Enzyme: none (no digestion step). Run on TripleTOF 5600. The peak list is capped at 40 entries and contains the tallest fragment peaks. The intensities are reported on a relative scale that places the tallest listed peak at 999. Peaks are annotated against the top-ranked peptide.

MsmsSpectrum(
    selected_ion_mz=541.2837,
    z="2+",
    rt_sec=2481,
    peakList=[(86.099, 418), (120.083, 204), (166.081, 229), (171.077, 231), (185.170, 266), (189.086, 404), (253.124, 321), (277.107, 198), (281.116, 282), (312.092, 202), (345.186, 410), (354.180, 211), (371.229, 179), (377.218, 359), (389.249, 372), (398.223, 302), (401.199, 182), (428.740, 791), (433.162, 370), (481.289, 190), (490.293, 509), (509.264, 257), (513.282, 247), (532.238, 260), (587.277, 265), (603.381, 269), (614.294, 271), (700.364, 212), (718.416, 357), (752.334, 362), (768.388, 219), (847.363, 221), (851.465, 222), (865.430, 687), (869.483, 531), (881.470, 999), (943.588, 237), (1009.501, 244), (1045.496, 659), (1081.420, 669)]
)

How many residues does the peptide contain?
Its length is 9 residues.

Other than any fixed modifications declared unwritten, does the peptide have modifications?
No, none.

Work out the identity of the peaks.
389.249 is y3 +TRI | 490.293 is y4 +T | 603.381 is y5 +L | 881.470 is y7 +YD

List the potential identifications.
- AEYDLTTRI (confidence 99%)

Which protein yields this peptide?
Eukaryotic translation initiation factor 3 subunit E (EIF3E, P60228), residues 2 to 10.

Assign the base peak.
m/z 881.470 corresponds to y7, i.e. the last 7 residues (YDLTTRI), charge 1+.

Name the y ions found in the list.
y3, y4, y5 and y7.